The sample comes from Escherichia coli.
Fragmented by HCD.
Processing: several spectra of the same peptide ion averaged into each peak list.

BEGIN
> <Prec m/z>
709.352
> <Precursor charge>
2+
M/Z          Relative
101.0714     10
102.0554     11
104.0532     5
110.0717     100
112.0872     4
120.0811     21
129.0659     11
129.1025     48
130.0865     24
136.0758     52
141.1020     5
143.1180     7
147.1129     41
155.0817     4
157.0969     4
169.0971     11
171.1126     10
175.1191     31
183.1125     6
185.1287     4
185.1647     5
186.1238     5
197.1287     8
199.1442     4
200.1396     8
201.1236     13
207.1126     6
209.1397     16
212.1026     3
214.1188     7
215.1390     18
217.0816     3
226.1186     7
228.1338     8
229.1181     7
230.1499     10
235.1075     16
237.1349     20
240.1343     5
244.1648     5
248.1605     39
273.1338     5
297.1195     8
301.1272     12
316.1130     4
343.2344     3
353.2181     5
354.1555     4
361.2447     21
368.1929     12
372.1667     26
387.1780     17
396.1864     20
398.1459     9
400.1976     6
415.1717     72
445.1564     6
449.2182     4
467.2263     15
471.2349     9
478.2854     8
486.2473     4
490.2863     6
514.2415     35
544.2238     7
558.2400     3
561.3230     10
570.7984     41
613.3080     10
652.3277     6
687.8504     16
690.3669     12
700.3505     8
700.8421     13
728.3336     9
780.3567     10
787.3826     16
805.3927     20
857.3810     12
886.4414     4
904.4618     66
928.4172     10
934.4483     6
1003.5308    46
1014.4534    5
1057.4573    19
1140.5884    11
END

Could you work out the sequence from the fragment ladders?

The neutral mass of the precursor (m/z 709.352, 2+) is 1416.689 Da.

Reading the y ions from the C-terminus, with water plus a proton (19.018) as the start:
y1 147.1129: +128.0951 = K
y2 248.1605: +101.0476 = T
y3 361.2447: +113.0842 = L/I
y4 490.2863: +129.0416 = E
y5 561.3230: +71.0367 = A
y6 690.3669: +129.0439 = E
y7 805.3927: +115.0258 = D
y8 904.4618: +99.0691 = V
y9 1003.5308: +99.0690 = V
y10 1140.5884: +137.0576 = H
How far from the last y ion to MH+? 277.11 = a gap (could be N + Y, in either order)

b fragments, read from the N-terminus, starting with one proton (1.007):
b? 415.1717: +414.1644 = residues left unassigned
b? 514.2415: +99.0698 = V
b? 613.3080: +99.0665 = V
b? 728.3336: +115.0256 = D
b? 857.3810: +129.0474 = E
b? 928.4172: +71.0362 = A
b? 1057.4573: +129.0401 = E
Whole peptide (MH+, less water) minus the last b ion: 342.23 = residues left unassigned

These steps get as far as [277.11]HVVDEAELTK, leaving the gaps open. Any L could be I.

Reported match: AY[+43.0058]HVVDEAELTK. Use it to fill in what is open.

AY[+43.0058] weighs 277.106, for the gap of 277.11.
Calculated mass 1416.689 Da; observed 1416.689 Da.

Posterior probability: 99%
Labelled peaks:
147.1129,y1
248.1605,y2
361.2447,y3
490.2863,y4
561.3230,y5
690.3669,y6
805.3927,y7
904.4618,y8
1003.5308,y9
1140.5884,y10
570.7984,y10^2+
415.1717,b3
514.2415,b4
613.3080,b5
728.3336,b6
857.3810,b7
928.4172,b8
1057.4573,b9
129.1025,y1-H2O
130.0865,y1-NH3
230.1499,y2-H2O
343.2344,y3-H2O
787.3826,y7-H2O
387.1780,a3
486.2473,a4
700.3505,precursor-H2O^2+
700.8421,precursor-NH3^2+
197.1287,int. LT-H2O
199.1442,int. VV
209.1397,int. HV-CO
215.1390,int. LT
237.1349,int. HV
316.1130,int. DEA
445.1564,int. DEAE
102.0554,immonium E
110.0717,immonium H
136.0758,immonium Y